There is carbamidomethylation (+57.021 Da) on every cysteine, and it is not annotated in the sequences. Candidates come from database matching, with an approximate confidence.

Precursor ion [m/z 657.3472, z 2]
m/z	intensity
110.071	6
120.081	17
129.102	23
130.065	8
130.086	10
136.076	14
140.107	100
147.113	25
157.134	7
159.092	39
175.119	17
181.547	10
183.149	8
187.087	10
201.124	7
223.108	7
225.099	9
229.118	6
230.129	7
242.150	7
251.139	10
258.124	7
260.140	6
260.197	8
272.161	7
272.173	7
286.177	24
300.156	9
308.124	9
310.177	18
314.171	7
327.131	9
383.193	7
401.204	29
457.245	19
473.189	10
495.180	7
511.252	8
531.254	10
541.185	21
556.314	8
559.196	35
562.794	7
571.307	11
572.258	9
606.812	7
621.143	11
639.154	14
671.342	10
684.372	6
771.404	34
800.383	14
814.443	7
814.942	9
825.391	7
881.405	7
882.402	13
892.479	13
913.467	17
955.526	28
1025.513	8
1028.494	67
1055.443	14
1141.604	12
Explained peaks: 147.113: y1 +K | 260.197: y2 +L | 684.372: y5 +NYF | 771.404: y6 +S | 955.526: y7 +K[Propionyl] | 1141.604: y8 +W | 571.307: y8++ | 129.102: y1-H2O | 130.086: y1-NH3 | 562.794: y8-NH3++ | 120.081: F immonium | 136.076: Y immonium | 159.092: W immonium
Ranked matches: {"ATWK[Propionyl]SNYFLK": 0.90}
PTMs: propionylation on K4 | Chemical formula: C64H92N14O16 | Explained intensity: 25% | Neutral mass: 1312.680 Da

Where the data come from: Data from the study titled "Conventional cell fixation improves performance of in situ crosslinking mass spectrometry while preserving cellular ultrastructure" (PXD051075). The study covers Escherichia coli and Homo sapiens. The enzyme used for digestion was trypsin. Setup: Orbitrap Eclipse, HCD.